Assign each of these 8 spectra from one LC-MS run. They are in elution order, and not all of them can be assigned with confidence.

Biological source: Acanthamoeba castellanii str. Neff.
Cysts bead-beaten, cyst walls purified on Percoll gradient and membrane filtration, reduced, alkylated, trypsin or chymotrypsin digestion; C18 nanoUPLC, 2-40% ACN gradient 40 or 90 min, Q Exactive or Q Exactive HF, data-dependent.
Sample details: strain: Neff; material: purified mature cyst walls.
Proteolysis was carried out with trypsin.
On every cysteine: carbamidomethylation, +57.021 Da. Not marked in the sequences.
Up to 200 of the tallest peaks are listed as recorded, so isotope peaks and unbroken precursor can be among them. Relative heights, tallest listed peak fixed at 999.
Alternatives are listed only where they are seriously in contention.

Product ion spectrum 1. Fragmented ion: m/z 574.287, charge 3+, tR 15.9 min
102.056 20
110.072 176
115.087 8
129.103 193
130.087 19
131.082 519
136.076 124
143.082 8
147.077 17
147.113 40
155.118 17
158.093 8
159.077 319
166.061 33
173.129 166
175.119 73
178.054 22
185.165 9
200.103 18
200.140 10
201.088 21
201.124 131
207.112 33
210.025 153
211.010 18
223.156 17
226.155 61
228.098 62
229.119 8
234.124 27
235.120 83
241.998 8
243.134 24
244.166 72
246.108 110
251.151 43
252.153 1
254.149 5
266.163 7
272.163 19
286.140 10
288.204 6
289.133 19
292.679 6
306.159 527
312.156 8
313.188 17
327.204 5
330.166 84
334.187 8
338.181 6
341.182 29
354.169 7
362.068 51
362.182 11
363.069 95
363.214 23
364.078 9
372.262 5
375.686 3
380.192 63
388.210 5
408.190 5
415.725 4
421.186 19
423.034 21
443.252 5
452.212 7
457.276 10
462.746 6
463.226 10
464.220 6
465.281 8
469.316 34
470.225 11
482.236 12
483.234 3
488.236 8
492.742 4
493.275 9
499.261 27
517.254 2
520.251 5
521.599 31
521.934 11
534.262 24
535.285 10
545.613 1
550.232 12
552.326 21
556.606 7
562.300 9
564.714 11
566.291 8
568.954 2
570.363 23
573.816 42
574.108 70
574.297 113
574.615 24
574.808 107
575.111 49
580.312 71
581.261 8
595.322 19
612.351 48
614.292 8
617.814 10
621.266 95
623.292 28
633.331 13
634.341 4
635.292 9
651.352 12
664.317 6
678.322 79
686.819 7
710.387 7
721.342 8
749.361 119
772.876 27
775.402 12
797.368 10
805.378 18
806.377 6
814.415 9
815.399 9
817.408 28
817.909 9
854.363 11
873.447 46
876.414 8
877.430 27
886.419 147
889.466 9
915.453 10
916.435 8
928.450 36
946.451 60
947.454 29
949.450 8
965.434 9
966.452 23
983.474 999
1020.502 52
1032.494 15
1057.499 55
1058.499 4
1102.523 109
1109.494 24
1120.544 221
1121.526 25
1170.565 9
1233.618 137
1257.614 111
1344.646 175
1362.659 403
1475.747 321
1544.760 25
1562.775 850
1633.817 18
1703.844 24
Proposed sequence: SASLEIHPHKAEDMR
Est. probability: 99%
Modified residues: none | Formula: C72H117N23O24S
Marked peaks: 102.056 [immonium E], 110.072 [immonium H], 131.082 [a2], 158.093 [y1-NH3], 159.077 [b2], 173.129 [SL-CO internal], 175.119 [y1], 200.140 [KA internal], 201.088 [AE internal], 201.124 [SL internal], 223.156 [IH-CO internal], 228.098 [b3-H2O], 235.120 [HP internal], 243.134 [LE internal], 246.108 [b3], 251.151 [IH internal], 252.153 [IH internal M+1], 254.149 [ASL-H2O internal], 266.163 [HK internal], 272.163 [ASL internal], 289.133 [y2-NH3], 306.159 [y2], 312.156 [SLE-H2O internal], 330.166 [SLE internal], 341.182 [b4-H2O], 362.182 [EIH-H2O internal], 363.214 [PHK internal], 380.192 [EIH internal], 421.186 [y3], 443.252 [SLEI internal], 470.225 [b5-H2O], 488.236 [b5], 493.275 [LEIH internal], 521.599 [y13+++], 521.934 [y13+++ M+1], 550.232 [y4], 621.266 [y5], 678.322 [PHKAED internal], 749.361 [y6], 817.408 [y14++], 817.909 [y14++ M+1], 886.419 [y7], 966.452 [y8-NH3], 983.474 [y8], 1102.523 [y9-H2O], 1233.618 [y10], 1344.646 [y11-H2O], 1362.659 [y11], 1475.747 [y12], 1544.760 [y13-H2O], 1562.775 [y13], 1633.817 [y14]

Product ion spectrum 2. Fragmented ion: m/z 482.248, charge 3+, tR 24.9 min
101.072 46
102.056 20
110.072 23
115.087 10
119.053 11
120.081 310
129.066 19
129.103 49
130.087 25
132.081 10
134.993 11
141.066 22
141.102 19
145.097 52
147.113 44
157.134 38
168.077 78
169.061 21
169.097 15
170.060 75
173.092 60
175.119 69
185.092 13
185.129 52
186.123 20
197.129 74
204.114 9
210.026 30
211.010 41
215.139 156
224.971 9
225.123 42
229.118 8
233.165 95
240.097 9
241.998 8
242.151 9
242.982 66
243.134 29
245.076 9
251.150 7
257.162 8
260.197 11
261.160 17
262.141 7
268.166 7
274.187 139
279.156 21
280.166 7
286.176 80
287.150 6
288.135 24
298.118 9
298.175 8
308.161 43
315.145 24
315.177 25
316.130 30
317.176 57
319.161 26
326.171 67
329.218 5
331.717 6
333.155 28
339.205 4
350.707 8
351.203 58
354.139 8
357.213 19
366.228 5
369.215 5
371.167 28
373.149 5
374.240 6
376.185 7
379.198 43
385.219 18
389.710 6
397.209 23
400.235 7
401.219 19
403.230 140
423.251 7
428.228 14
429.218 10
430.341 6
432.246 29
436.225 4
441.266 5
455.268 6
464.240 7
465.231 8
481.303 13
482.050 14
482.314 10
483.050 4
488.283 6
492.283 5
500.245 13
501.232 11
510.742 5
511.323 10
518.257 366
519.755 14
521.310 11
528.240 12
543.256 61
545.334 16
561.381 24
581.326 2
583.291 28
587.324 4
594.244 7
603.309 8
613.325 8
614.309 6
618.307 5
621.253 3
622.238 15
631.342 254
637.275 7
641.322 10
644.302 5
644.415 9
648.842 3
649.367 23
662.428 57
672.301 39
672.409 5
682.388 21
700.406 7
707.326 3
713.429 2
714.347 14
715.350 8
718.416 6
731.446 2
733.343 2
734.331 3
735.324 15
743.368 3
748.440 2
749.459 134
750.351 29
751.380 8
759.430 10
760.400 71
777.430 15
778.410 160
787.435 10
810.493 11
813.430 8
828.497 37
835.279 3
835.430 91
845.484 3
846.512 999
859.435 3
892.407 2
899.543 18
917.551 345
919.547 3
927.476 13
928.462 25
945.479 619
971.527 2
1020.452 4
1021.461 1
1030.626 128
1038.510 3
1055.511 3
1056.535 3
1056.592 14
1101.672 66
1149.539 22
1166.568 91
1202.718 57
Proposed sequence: FLQQN[Deamidated]MHLLGDK
Est. probability: 30%
Runners-up: FLQQ[Deamidated]NMHLLGDK 25%; FLQ[Deamidated]QNMHLLGDK 20%
Marked peaks (best match): 101.072 [immonium Q], 110.072 [immonium H], 120.081 [immonium F], 129.103 [y1-H2O], 130.087 [y1-NH3], 147.113 [y1], 233.165 [a2], 261.160 [b2], 262.141 [y2], 319.161 [y3], 432.246 [y4], 519.755 [y9-H2O++], 545.334 [y5], 583.291 [b10-H2O++], 682.388 [y6], 813.430 [y7], 928.462 [y8], 1038.510 [y9-H2O], 1166.568 [b10-NH3]

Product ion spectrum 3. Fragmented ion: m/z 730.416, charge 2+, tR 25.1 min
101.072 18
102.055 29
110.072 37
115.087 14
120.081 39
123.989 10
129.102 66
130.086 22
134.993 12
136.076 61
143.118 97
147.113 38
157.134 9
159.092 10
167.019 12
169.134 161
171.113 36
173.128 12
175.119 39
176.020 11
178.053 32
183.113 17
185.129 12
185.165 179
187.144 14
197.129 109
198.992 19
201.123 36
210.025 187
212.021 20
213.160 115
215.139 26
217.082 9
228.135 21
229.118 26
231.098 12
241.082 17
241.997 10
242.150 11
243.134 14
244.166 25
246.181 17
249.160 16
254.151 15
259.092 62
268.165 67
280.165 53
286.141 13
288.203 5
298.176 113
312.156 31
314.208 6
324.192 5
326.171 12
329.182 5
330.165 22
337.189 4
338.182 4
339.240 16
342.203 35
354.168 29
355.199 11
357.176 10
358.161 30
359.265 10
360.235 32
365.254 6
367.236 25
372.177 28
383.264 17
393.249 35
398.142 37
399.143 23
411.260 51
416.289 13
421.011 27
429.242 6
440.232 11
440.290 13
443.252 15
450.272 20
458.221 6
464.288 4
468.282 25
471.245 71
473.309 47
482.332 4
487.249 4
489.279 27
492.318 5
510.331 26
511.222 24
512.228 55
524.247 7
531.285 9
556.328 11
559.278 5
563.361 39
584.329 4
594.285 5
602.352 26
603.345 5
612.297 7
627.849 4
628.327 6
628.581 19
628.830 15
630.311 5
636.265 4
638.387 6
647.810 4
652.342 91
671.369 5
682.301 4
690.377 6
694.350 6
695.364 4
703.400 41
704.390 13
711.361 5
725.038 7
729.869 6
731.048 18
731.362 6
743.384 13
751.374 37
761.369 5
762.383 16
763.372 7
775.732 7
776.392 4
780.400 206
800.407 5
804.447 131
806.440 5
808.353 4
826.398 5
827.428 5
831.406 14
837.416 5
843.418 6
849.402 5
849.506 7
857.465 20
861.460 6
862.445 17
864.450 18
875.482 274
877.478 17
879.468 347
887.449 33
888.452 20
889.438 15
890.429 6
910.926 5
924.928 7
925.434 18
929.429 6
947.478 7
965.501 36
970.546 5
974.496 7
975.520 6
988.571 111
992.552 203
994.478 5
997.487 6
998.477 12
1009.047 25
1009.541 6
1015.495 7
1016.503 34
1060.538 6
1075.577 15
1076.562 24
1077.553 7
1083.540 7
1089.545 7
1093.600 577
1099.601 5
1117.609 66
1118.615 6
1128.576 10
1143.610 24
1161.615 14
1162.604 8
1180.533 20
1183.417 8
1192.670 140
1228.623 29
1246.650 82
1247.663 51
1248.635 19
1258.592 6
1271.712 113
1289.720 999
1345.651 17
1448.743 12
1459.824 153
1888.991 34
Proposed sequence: LVEEIATTEGGIVK picked at isotope +1
Est. probability: 90%
Modified residues: none | Formula: C64H111N15O23
Marked peaks: 102.055 [immonium E], 129.102 [y1-H2O], 130.086 [y1-NH3], 147.113 [y1], 185.165 [a2], 213.160 [b2], 246.181 [y2], 314.208 [a3], 324.192 [b3-H2O], 342.203 [b3], 359.265 [y3], 416.289 [y4], 429.242 [y9-H2O++], 443.252 [a4], 471.245 [b4], 473.309 [y5], 584.329 [b5], 602.352 [y6], 703.400 [y7], 804.447 [y8], 857.465 [b8], 875.482 [y9], 988.571 [y10], 1099.601 [y11-H2O], 1117.609 [y11], 1118.615 [y11 M+1], 1246.650 [y12], 1247.663 [y12 M+1]

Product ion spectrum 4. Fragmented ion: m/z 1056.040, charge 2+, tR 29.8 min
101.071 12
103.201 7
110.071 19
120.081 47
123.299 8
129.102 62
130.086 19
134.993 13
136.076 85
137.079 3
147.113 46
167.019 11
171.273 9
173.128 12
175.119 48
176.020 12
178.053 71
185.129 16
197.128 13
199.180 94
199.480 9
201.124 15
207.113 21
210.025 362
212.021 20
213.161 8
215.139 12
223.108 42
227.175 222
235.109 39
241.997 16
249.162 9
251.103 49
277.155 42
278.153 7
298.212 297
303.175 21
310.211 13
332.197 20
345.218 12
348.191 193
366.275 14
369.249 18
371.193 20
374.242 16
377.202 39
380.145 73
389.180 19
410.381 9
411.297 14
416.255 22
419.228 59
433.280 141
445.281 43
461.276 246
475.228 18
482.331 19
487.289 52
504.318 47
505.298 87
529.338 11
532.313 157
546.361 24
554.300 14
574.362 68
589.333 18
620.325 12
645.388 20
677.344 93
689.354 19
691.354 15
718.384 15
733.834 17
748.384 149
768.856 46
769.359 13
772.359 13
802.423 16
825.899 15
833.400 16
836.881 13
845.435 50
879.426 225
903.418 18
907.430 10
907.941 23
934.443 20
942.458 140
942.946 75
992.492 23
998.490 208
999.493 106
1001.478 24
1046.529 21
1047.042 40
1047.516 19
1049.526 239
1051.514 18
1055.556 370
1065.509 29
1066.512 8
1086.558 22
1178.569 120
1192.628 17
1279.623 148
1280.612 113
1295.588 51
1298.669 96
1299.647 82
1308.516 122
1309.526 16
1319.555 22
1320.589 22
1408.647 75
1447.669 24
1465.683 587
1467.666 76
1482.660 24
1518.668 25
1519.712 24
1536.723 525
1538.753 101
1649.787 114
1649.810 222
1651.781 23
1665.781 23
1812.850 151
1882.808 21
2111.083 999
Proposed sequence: ILAYLAGETEGIMAGDKTEK picked at isotope +1
Est. probability: 99%
Modified residues: none | Formula: C92H152N22O32S
Marked peaks: 129.102 [y1-H2O], 130.086 [y1-NH3], 136.076 [immonium Y], 137.079 [immonium Y M+1], 147.113 [y1], 185.129 [LA internal], 199.180 [a2], 207.113 [AY-CO internal], 227.175 [b2], 235.109 [AY internal], 249.162 [YL-CO internal], 277.155 [YL internal], 298.212 [b3], 348.191 [LAY internal], 371.193 [LAGE internal], 377.202 [y3], 419.228 [AYLA internal], 433.280 [a4], 461.276 [b4], 487.289 [y4-H2O], 505.298 [y4], 546.361 [a5], 574.362 [b5], 620.325 [y5], 645.388 [b6], 677.344 [y6], 748.384 [y7], 768.856 [y15++], 769.359 [y15++ M+1], 879.426 [y8], 942.458 [y18++], 992.492 [y9], 1046.529 [parent-H2O++], 1047.042 [parent-NH3++], 1049.526 [y10], 1178.569 [y11], 1279.623 [y12], 1408.647 [y13], 1447.669 [y14-H2O], 1465.683 [y14], 1519.712 [y15-NH3], 1536.723 [y15], 1649.810 [y16], 1812.850 [y17]

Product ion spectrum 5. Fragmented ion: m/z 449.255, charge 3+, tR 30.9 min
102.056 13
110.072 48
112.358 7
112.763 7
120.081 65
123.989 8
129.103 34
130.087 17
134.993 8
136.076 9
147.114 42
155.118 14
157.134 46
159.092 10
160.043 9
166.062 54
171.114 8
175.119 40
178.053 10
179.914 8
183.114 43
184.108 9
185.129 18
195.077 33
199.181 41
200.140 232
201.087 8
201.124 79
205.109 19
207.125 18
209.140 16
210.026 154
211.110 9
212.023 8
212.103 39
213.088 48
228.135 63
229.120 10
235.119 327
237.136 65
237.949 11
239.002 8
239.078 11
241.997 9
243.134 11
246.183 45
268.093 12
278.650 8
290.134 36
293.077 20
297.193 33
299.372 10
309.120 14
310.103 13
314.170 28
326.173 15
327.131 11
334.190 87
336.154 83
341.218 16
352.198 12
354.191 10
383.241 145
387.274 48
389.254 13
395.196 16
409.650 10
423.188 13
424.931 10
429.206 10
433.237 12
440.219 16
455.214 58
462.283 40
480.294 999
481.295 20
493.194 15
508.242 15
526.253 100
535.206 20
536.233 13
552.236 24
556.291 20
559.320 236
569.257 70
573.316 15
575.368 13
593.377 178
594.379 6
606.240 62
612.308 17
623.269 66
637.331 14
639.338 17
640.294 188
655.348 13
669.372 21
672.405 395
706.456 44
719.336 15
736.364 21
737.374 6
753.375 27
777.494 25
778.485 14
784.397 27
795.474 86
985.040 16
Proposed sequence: NPDLEALLPHVK
Est. probability: 75%
Marked peaks: 102.056 [immonium E], 110.072 [immonium H], 129.103 [y1-H2O], 130.087 [y1-NH3], 147.114 [y1], 157.134 [AL-CO internal], 184.108 [a2], 185.129 [AL internal], 195.077 [b2-NH3], 201.087 [EA internal], 201.124 [DL-CO internal], 207.125 [PH-CO internal], 209.140 [HV-CO internal], 212.103 [b2], 213.088 [PD internal], 229.120 [DL internal], 235.119 [PH internal], 237.136 [HV internal], 243.134 [LE internal], 246.183 [y2], 297.193 [y5++], 309.120 [b3-H2O], 310.103 [b3-NH3], 314.170 [LEA internal], 326.173 [PDL internal], 327.131 [b3], 334.190 [PHV internal], 383.241 [y3], 389.254 [y7++], 423.188 [b4-NH3], 440.219 [b4], 455.214 [PDLE internal], 462.283 [y4-H2O], 480.294 [y4], 481.295 [y4 M+1], 526.253 [PDLEA internal], 552.236 [b5-NH3], 559.320 [y10-NH3++], 569.257 [b5], 593.377 [y5], 594.379 [y5 M+1], 623.269 [b6-NH3], 639.338 [PDLEAL internal], 640.294 [b6], 706.456 [y6], 753.375 [b7], 777.494 [y7]

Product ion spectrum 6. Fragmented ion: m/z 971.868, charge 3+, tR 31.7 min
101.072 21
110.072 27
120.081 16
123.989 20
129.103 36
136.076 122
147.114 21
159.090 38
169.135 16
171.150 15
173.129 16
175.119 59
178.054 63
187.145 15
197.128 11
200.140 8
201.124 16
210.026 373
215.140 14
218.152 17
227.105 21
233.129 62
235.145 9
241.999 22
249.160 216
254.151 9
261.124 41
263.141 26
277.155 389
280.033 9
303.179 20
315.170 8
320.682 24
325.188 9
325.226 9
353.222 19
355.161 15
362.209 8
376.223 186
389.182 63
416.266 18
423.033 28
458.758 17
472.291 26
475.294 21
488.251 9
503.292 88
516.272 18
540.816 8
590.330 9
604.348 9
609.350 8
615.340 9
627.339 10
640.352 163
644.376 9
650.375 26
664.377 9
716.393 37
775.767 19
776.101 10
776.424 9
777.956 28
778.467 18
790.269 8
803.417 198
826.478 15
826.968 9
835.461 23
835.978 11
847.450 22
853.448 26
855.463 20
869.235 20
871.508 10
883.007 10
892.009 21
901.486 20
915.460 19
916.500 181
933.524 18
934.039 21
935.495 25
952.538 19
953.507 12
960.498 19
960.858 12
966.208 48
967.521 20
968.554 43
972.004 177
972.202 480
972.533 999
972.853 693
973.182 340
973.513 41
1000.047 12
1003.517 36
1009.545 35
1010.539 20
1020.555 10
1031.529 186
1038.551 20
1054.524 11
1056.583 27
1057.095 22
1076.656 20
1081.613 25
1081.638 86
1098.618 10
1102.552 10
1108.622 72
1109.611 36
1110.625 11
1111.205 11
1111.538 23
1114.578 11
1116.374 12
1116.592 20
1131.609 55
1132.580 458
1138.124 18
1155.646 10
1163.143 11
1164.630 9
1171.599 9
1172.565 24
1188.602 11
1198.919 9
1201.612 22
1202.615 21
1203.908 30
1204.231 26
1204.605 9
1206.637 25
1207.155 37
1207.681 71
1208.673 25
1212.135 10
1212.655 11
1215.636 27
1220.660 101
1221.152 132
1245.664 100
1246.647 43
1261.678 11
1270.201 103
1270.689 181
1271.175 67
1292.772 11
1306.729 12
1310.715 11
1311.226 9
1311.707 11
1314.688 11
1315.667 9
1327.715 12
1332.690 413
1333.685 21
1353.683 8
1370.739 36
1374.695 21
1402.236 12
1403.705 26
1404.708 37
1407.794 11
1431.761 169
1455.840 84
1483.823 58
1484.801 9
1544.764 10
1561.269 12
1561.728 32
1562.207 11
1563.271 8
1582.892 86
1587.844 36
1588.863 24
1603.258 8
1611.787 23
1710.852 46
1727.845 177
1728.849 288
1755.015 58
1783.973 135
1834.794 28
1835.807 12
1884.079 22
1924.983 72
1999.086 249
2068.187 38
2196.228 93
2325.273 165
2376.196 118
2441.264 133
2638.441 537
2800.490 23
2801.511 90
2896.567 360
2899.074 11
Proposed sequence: LYVVDEQRKPVGVVSLTDICHSLQR picked at isotope +2
Est. probability: 90%
Modified residues: only the fixed ones | Formula: C127H211N37O39S
Marked peaks: 101.072 [immonium Q], 110.072 [immonium H], 136.076 [immonium Y], 175.119 [y1], 249.160 [a2], 254.151 [PVG internal], 277.155 [b2], 303.179 [y2], 320.682 [y5++], 325.226 [KPV internal], 362.209 [YVV internal], 376.223 [b3], 416.266 [y3], 475.294 [b4], 503.292 [y4], 640.352 [y5], 664.377 [b11++], 835.461 [b15++], 883.007 [b16-H2O++], 892.009 [b16++], 933.524 [b17-H2O++], 1000.047 [b18++], 1003.517 [b8], 1056.583 [b19++], 1114.578 [b9-NH3], 1131.609 [b9], 1310.715 [b11-NH3], 1311.707 [b11-NH3 M+1], 1455.840 [a13], 1483.823 [b13], 1582.892 [b14], 1884.079 [b17], 1999.086 [b18]

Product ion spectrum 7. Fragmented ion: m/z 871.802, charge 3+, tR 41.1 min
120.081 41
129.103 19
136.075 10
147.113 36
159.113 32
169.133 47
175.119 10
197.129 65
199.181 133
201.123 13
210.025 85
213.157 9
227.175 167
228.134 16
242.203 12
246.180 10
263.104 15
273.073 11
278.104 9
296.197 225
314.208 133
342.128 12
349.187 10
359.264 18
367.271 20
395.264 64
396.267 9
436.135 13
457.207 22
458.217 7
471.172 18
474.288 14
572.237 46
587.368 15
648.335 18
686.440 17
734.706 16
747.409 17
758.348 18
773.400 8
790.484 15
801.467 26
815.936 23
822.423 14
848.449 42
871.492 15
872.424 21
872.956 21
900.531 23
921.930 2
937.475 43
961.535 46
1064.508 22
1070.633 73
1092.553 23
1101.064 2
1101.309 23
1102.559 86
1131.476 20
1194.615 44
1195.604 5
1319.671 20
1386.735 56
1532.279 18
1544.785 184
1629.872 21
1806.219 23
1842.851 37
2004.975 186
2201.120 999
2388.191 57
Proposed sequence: ILSVPVMEN[Deamidated]DKGCVGLVDVLDLVK
Est. probability: 90%
Modified residues: deamidation on N9 | Formula: C115H197N27O37S2
Marked peaks: 129.103 [y1-H2O], 147.113 [y1], 169.133 [VP-CO internal], 197.129 [VP internal], 199.181 [a2], 201.123 [LS internal], 213.157 [LV internal], 227.175 [b2], 246.180 [y2], 296.197 [b3-H2O], 314.208 [b3], 359.264 [y3], 395.264 [b4-H2O], 396.267 [b4-H2O M+1], 457.207 [PVME internal], 474.288 [y4], 572.237 [PVMEN[Deamidated] internal], 587.368 [y5], 686.440 [y6], 801.467 [y7], 900.531 [y8], 937.475 [y17++], 1070.633 [y10], 1092.553 [y20-NH3++], 1101.064 [y20++], 1386.735 [y13], 1629.872 [y15], 2004.975 [y18], 2201.120 [y20]

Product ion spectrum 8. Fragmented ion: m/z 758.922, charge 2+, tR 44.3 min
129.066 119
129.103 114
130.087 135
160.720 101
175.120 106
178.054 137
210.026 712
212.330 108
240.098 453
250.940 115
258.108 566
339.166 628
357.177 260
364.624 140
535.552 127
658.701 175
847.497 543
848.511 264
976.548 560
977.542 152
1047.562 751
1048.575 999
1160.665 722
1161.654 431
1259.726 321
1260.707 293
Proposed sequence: unidentified